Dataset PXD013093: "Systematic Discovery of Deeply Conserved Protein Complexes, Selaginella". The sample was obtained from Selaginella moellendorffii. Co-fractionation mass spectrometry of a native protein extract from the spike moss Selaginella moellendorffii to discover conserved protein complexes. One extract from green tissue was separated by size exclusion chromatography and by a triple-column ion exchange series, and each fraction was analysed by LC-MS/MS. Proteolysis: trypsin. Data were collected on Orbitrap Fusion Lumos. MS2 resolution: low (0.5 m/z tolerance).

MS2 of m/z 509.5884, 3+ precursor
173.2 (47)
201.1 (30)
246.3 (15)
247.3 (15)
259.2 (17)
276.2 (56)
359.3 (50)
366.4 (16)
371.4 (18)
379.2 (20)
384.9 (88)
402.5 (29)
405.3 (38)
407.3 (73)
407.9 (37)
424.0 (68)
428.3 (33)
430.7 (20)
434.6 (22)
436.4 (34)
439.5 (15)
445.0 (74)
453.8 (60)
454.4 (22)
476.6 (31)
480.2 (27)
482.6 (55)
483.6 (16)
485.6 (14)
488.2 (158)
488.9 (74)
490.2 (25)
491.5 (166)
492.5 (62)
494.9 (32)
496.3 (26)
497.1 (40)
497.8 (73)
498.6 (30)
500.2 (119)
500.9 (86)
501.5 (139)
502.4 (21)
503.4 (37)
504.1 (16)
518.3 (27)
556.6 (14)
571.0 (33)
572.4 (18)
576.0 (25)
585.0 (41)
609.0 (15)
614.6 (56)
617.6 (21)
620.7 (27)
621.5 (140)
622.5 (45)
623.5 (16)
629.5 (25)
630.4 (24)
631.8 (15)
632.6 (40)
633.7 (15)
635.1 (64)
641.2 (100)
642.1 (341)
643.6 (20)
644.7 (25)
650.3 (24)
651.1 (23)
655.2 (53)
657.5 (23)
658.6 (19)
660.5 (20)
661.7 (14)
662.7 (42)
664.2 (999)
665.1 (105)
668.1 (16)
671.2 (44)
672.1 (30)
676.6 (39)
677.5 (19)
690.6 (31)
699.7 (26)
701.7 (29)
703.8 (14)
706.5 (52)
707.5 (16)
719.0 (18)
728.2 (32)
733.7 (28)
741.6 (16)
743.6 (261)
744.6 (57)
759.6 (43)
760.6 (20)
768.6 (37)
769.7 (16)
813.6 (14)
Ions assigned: {"173.2": "a2", "201.1": "b2", "359.3": "y3", "384.9": "y6^2", "488.2": "y4-18", "621.5": "y5", "622.5": "y5 isotope", "641.2": "b11^2", "664.2": "y11^2"}
First choice: SLSKDEVM[Oxidation]DFIAR
How sure: secure, 99%
PTMs: oxidation on M8
Elemental formula: C65H107N17O23S
Mass error: -0.8 ppm
Share of listed intensity explained: 30%
Bond coverage: 5 of 12